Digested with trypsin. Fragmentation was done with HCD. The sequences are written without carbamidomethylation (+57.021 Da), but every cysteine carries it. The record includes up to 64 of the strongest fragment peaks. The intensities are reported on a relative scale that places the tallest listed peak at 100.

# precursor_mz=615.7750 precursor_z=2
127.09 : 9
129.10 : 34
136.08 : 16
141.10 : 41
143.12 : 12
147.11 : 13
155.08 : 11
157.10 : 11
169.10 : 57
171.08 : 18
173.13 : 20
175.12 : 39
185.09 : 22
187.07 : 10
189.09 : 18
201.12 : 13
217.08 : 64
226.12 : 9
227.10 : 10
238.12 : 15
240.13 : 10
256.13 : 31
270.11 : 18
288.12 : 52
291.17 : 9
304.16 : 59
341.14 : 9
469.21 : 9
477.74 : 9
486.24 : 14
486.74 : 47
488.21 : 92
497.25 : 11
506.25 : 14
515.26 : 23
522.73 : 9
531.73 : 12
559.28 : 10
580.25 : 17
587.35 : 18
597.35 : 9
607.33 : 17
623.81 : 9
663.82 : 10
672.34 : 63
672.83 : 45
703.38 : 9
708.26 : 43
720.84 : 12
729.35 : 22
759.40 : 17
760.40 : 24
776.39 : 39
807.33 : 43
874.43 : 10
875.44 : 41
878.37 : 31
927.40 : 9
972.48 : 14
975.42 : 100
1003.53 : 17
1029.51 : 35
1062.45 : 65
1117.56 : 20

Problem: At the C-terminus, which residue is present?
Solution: R, arginine.

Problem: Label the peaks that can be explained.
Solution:
175.12	y1
304.16	y2
708.26	y5
807.33	y6
878.37	y7
975.42	y8
488.21	y8 2+
1062.45	y9
531.73	y9 2+
580.25	y10 2+
169.10	b2
256.13	b3
522.73	y9-H2O 2+
238.12	b3-H2O
141.10	a2
157.10	internal PS-CO
185.09	internal PS

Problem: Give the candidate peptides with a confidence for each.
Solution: APSPAVCEDER
Est. probability: 99%